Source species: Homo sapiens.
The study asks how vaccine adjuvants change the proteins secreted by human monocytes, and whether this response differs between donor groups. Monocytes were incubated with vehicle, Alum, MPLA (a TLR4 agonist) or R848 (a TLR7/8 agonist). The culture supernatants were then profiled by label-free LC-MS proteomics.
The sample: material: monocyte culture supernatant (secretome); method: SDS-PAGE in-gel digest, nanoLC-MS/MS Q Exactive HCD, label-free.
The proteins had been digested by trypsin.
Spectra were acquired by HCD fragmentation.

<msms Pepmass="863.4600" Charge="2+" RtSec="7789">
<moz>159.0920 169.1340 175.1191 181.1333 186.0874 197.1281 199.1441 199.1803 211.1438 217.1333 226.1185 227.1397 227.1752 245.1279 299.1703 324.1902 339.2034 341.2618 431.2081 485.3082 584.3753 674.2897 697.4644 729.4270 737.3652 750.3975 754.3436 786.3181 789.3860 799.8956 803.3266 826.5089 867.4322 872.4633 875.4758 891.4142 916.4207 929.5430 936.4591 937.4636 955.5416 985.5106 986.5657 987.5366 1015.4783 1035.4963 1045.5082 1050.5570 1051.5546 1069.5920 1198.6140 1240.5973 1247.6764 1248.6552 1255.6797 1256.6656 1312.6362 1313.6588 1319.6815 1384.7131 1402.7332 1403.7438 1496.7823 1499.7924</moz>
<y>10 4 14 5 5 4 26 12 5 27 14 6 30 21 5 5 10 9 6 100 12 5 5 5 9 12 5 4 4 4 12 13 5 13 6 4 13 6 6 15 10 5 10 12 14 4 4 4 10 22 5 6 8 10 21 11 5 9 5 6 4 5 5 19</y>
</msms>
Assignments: y4 (485.3082); y5 +V (584.3753); y6 +I (697.4644); y7 +E (826.5089); y8 +E (955.5416); y9 +N (1069.5920); y10 +W (1255.6797); y11 +F (1402.7332); y12 +P (1499.7924); y12^2 (750.3975); b2 +(+42.01)-AL (227.1397); b3 +P (324.1902); y11-H2O (1384.7131); b6-NH3 (754.3436); a2 (199.1441); internal-PQI (339.2034); internal-PFW (431.2081); internal-PFWNE (674.2897); imm W (159.0920); y11 13C (1403.7438)
Best hit: (+42.01)-ALPFWNEEIVPQIK (prob. 90%)
Modified residues: acetylation on the N-terminus
Formula: C83H124N18O22
Error: -4.8 ppm
Intensity explained: 43%
Backbone bonds with an ion: 9 of 13